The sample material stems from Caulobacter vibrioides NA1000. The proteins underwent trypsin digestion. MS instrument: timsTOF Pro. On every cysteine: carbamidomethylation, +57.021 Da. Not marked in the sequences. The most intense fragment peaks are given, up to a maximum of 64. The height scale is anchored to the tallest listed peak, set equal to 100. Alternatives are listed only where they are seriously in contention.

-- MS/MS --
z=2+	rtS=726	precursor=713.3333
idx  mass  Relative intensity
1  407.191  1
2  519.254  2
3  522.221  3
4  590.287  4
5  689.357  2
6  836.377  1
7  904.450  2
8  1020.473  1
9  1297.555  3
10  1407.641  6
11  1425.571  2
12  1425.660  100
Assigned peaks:
519.254  y4
590.287  y5
689.357  y6
904.450  y8
1297.555  y11
407.191  b3
522.221  b4
836.377  b7
1425.660  prec
Top candidate: KDYDTNVATQDR
How sure: fairly high
Modified residues: none
Elemental formula: C58H92N18O24
Monoisotopic mass: 1424.6532 Da
Source protein: Beta-barrel porin type 2 (CCNA_00162, A0A0H3C3X1)
Position in protein: 244-255
Organism: Caulobacter vibrioides
Observed mass: 1424.652 Da
Residues the ladder does not order: D2-Y3, T5-N6, T9-R12